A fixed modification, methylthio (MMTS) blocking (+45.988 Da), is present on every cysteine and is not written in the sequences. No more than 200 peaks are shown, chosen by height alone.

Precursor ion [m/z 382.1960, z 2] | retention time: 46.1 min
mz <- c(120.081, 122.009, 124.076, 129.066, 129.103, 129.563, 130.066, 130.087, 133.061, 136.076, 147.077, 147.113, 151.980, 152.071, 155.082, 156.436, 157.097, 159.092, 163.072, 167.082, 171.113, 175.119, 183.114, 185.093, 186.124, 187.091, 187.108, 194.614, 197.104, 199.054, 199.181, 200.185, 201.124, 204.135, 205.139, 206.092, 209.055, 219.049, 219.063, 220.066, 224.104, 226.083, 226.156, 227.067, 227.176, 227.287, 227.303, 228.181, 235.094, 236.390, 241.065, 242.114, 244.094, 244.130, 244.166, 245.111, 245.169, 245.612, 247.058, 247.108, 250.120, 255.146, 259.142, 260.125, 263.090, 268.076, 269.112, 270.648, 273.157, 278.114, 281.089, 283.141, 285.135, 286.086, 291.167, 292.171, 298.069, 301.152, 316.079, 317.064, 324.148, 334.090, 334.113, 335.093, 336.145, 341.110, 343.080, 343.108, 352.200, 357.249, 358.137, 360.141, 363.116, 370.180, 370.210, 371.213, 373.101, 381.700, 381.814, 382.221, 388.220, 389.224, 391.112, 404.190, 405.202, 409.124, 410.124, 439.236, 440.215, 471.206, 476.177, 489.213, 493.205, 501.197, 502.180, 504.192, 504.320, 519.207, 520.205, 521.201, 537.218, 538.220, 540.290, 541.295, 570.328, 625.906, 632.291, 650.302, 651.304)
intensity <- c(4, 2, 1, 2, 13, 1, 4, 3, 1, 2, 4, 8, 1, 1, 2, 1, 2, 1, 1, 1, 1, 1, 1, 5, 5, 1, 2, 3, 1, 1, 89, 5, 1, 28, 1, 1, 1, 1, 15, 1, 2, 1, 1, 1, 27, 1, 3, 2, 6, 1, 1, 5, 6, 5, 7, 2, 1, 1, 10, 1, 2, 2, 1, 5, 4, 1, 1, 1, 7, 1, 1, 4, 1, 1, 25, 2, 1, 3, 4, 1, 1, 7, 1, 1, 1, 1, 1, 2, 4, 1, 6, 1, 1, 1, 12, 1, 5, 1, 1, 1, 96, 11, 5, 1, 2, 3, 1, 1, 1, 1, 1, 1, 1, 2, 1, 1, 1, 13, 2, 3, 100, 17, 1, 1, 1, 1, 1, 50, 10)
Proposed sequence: ILCPSGK, 99%
Chemical formula: C32H58N8O9S2
Monoisotopic mass: 762.3768 Da
Precursor mass error: +0.8 ppm
Intensity explained: 82%
Cleavages seen: 6 of 6
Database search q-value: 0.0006
Ion assignments: 129.103 y1-H2O, 130.087 y1-NH3, 147.113 y1, 157.097 internal PS-CO, 167.082 internal PS-H2O, 185.093 internal PS, 186.124 y2-H2O, 187.108 y2-NH3, 194.614 y4^2+, 199.181 a2, 200.185 a2 isotope, 204.135 y2, 205.139 y2 isotope, 219.063 internal CP-CO, 220.066 internal CP-CO isotope, 224.104 internal PSG-H2O, 227.176 b2, 228.181 b2 isotope, 235.094 internal LC-CO, 242.114 internal PSG, 247.058 internal CP, 263.090 internal LC, 269.112 y5^2+, 273.157 y3-H2O, 291.167 y3, 292.171 y3 isotope, 316.079 internal CPS-H2O, 334.090 internal CPS, 335.093 internal CPS isotope, 360.141 internal LCP, 370.210 y4-H2O, 371.213 y4-H2O isotope, 388.220 y4, 389.224 y4 isotope, 391.112 internal CPSG, 519.207 y5-H2O, 520.205 y5-H2O isotope, 537.218 y5, 538.220 y5 isotope, 632.291 y6-H2O, 650.302 y6, 651.304 y6 isotope

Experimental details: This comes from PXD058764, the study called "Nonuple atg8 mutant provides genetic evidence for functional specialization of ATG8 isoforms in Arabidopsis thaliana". Organism(s): Arabidopsis thaliana. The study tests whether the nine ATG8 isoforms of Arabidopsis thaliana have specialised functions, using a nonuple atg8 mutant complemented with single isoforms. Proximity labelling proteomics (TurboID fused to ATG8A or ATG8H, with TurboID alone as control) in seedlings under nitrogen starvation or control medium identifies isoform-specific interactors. Recorded for this sample: strain: Col-0; material: seedlings, 7-day-old; extract: streptavidin pull-down of biotinylated proteins, on-bead trypsin digest. For digestion, trypsin was used. Mass spectrometer: Orbitrap Exploris 480. Fragmentation method: HCD.